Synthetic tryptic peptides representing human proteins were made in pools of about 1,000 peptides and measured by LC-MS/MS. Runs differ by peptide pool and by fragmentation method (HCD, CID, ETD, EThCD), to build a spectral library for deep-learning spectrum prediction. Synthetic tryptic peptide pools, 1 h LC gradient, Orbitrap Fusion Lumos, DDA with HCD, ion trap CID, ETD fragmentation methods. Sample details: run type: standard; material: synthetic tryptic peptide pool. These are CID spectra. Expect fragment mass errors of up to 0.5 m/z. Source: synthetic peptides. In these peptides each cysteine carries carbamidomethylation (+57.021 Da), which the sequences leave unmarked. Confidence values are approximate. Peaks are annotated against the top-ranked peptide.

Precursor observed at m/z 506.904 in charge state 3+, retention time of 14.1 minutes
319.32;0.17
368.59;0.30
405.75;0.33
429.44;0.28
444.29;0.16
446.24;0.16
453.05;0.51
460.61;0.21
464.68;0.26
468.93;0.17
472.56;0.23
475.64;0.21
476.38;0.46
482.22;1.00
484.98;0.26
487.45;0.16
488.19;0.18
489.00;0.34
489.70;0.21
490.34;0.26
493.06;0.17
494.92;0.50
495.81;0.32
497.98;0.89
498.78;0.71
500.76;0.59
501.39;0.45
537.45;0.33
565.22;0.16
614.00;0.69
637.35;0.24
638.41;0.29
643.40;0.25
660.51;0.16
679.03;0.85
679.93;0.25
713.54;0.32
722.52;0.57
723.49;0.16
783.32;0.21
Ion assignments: 446.24 = y5 | 783.32 = y8 +AEH | 637.35 = b5 | 319.32 = b5^2 | 468.93 = b8^2 +VAE | 537.45 = b9^2 +H | 643.40 = b11^2 +PD | 429.44 = b11^3 | 679.03 = b12^2 +A | 453.05 = b12^3 | 722.52 = b13^2 +S | 565.22 = y6-H2O | 482.22 = b13^3 or y10-H2O^2
Likeliest peptide: HRDEVVAEHPDASG (0.99)
PTMs: none | Monoisotopic mass: 1517.6859 Da | Bond coverage: 7 of 13 | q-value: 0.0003 | Observed mass: 1517.690 Da | Peptide ends: one end was not made by the enzyme